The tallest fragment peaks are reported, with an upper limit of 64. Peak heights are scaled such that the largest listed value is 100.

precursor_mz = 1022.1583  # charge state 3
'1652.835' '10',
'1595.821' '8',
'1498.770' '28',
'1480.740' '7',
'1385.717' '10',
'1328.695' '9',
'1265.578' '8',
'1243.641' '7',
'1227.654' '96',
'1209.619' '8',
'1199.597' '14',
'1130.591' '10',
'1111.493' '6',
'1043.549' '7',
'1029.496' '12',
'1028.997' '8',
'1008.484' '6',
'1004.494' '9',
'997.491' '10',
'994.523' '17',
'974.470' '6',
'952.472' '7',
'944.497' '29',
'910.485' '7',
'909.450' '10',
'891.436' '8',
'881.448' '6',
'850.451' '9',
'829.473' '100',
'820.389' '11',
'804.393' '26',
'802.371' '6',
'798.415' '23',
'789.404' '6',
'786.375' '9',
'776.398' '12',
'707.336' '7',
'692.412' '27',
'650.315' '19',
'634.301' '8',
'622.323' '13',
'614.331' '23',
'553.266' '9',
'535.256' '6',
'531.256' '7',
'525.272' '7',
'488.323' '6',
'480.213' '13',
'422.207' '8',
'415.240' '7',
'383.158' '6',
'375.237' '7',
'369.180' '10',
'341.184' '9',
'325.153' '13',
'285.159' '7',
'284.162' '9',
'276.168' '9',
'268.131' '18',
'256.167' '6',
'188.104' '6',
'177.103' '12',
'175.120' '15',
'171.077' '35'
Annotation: 175.120 [y1], 276.168 [y2], 375.237 [y3], 488.323 [y4], 692.412 [y6], 829.473 [y7], 415.240 [y7++], 944.497 [y8], 1130.591 [y10], 1227.654 [y11], 614.331 [y11++], 1328.695 [y12], 1385.717 [y13], 1498.770 [y14], 1595.821 [y15], 798.415 [y15++], 1652.835 [y16], 1028.997 [y20++], 1008.484 [b11], 1265.578 [b14], 789.404 [y15-H2O++], 891.436 [y17-H2O++], 177.103 [a2], 171.077 [int P[Oxidation]G], 268.131 [int P[Oxidation]GP], 284.162 [int GLP[Oxidation]], 325.153 [int GPP[Oxidation]G], 341.184 [int GLP[Oxidation]G], 369.180 [int PP[Oxidation]GT], 422.207 [int P[Oxidation]GPPG], 553.266 [int PDGLP[Oxidation]G], 1029.496 [y20++ isotope]
Likeliest peptide: GFP[Oxidation]GPPGPDGLP[Oxidation]GSM[Oxidation]GPP[Oxidation]GTPSVDHGFLVTR
Probability: 0.35
Competing matches: GFPGPP[Oxidation]GPDGLP[Oxidation]GSM[Oxidation]GPP[Oxidation]GTPSVDHGFLVTR - 0.35
Precursor neutral mass: 3063.453 Da

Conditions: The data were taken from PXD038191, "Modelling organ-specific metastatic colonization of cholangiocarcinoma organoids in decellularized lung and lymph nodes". Source organism: Homo sapiens. Sample conditions: material: decellularized lung tissue. The peptides result from digestion with trypsin. Instrument used: Orbitrap Fusion Lumos. Fragmentation used: HCD.